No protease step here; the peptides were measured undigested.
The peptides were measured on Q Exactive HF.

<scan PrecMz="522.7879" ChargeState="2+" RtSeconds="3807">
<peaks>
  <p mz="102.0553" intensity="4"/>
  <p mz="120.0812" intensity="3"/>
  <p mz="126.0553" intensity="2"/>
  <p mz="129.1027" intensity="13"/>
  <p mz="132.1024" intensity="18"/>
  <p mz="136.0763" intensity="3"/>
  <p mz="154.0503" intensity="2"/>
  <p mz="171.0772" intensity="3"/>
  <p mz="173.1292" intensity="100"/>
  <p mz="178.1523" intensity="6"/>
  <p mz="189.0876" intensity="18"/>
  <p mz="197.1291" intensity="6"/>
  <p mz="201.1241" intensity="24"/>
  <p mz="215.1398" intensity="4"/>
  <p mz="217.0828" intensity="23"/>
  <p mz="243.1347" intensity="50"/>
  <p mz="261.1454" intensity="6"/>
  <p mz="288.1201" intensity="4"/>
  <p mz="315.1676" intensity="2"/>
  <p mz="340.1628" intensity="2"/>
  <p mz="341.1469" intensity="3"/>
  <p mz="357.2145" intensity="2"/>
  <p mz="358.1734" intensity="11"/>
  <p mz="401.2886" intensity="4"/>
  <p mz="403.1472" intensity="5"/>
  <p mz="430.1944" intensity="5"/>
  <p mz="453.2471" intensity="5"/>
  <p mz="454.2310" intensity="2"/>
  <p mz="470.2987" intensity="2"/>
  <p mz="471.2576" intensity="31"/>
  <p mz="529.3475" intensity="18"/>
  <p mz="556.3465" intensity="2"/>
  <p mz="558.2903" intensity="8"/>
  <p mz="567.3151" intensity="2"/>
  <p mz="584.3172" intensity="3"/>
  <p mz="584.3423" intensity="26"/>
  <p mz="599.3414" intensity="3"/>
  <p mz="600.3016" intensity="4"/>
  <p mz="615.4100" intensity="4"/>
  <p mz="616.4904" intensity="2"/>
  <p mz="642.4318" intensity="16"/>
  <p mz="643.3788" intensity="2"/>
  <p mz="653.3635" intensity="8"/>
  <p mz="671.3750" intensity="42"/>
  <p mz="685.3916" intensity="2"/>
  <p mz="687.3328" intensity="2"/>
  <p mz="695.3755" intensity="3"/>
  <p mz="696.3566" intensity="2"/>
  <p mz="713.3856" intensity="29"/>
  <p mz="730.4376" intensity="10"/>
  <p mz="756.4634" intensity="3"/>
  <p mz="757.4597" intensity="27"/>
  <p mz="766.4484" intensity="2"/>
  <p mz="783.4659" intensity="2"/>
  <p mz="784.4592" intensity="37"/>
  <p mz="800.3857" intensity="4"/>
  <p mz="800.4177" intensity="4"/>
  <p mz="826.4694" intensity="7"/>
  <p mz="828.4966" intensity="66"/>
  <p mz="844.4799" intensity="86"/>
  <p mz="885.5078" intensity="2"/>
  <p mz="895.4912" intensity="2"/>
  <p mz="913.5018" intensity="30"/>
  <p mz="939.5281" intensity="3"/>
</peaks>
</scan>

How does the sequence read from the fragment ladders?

Precursor (2+) at m/z 522.7879: neutral mass 1043.561 Da.

y ions in order from the C-terminus, measured from water plus a proton (19.018):
y1 132.1024: +113.0846 = L/I
y3 401.2886: +269.1862 = a gap, perhaps L/I + R
y4 529.3475: +128.0589 = Q
y5 642.4318: +113.0843 = L/I
y6 757.4597: +115.0279 = D
y7 828.4966: +71.0369 = A
Remainder from the last y ion to MH+: 216.07 = a gap, perhaps D + T, or E + S

b ladder, read from the N-terminal end, beginning with a proton (1.007):
b2 217.0828: +216.0755 = a gap, perhaps C + L/I, or D + T, or E + S
b3 288.1201: +71.0373 = A
b4 403.1472: +115.0271 = D
b 800.3857: +397.2385 = a gap, left open
From the end of the b ladder to the whole peptide (MH+, less water): 226.17 = tentatively L/I + L/I

Given the precursor mass, the b ion at 800.3857 and the y ion at 401.2886 break bonds that are 156.10 apart: R
Given the precursor mass, the b ion at 800.3857 and the y ion at 132.1024 break bonds that are 113.09 apart: L/I

Combined: (216.0755 Da)ADLQRLL. These steps give only the mass of each gap. Read L as L or I.

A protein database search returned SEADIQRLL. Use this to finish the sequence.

216.0755 Da is SE, whose residues add up to 216.075.
Calculated mass 1043.561 Da; observed 1043.561 Da.

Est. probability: 99%
Ions assigned:
  102.0553 imm(E)
  132.1024 y1+
  189.0876 a2+
  217.0828 b2+
  288.1201 b3+
  401.2886 y3+
  403.1472 b4+
  529.3475 y4+
  642.4318 y5+
  757.4597 y6+
  800.3857 b7+
  828.4966 y7+
  939.5281 y8-H2O+
Probable co-eluting peptide: SINDKIIEL (2+), giving b2+ 201.1241, y2+ 261.1454, b3+ 315.1676, b4+ 430.1944, b5+ 558.2903, y5+ 615.4100, b6+ 671.3750, y6+ 730.4376, b7+ 784.4592, y7+ 844.4799, b8+ 913.5018